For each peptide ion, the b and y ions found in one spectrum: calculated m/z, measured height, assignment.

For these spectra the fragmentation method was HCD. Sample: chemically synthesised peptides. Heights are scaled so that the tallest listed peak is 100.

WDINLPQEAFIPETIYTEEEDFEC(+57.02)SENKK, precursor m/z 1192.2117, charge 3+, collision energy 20
275.208 2 y2
302.114 17 b2
415.198 14 b3
529.241 53 b4
605.325 2 y5
642.325 100 b5
739.377 2 b6
765.356 2 y6
867.436 2 b7
904.370 3 y14(2+)
996.479 4 b8
1041.467 3 y8
1067.516 6 b9
1124.484 30 y18(2+)
1214.584 5 b10
1254.560 13 y20(2+)
1290.078 9 y21(2+)
1327.668 13 b11
1354.600 7 y22(2+)
1418.629 3 y23(2+)
1467.155 100 y24(2+)
1523.697 4 y25(2+)

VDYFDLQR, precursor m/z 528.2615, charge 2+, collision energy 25
175.119 7 y1
215.103 59 b2
303.178 8 y2
339.682 1 y5(2+)
378.166 20 b3
416.262 19 y3
421.214 31 y6(2+)
478.727 1 y7(2+)
525.234 2 b4
531.289 69 y4
640.261 2 b5
678.357 76 y5
753.345 1 b6
841.420 100 y6
881.404 1 b7
956.447 57 y7

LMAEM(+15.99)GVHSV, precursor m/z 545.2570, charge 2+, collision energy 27
118.086 1 y1
205.118 4 y2
245.132 33 b2
316.169 6 b3
323.155 1 y6(2+)
342.177 12 y3
387.676 2 y7(2+)
423.195 12 y8(2+)
441.246 1 y4
443.202 1 b8(2+)
445.212 2 b4
486.717 2 b9(2+)
488.715 15 y9(2+)
498.267 9 y5
592.247 1 b5
645.302 13 y6
649.268 1 b6
748.337 1 b7
774.345 17 y7
845.382 100 y8
885.396 2 b8
976.423 16 y9

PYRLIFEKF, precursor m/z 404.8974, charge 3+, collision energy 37
166.086 84 y1
209.116 25 b3(2+)
261.123 14 b2
265.658 19 b4(2+)
294.181 47 y2
322.200 10 b5(2+)
395.734 3 b6(2+)
417.224 100 b3
423.224 12 y3
530.309 69 b4
570.292 4 y4
643.393 55 b5
790.461 25 b6
796.460 7 y6
919.504 15 b7